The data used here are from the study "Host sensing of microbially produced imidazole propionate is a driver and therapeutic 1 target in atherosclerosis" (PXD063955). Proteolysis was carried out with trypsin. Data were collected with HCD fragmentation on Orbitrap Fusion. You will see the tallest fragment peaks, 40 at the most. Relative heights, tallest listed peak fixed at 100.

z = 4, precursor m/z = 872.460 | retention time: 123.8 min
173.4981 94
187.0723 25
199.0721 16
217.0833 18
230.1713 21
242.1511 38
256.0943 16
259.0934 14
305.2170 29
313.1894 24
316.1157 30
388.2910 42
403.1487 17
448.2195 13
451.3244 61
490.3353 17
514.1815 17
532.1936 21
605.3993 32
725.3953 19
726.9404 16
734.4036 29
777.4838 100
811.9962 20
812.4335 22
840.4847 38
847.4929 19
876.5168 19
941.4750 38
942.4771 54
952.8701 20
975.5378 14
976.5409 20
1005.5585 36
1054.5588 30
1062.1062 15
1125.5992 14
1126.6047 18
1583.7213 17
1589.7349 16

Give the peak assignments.
451.3244 -> y1+ | 777.4838 -> y5+ | 605.3993 -> y6++ | 726.9404 -> y8++ | 811.9962 -> y10++ | 876.5168 -> y11++ | 1005.5585 -> y13++ | 1062.1062 -> y14++ | 952.8701 -> y18+++ | 217.0833 -> b2+ | 403.1487 -> b4+ | 532.1936 -> b5+ | 199.0721 -> b2-H2O+ | 256.0943 -> b3-H2O+ | 514.1815 -> b5-H2O+ | 316.1157 -> int(GEE) | 734.4036 -> int(EDGK(tmtpro)) | 305.2170 -> cleaved tag

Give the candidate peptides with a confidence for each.
DTGEEVEDGK(tmtpro)IEEEGLNEK(tmtpro)PGTAK(tmtpro)
Confidence: 0.99

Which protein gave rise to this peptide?
High mobility group nucleosome-binding domain-containing protein 5 (Hmgn5, Q9JL35), residues 143 to 166.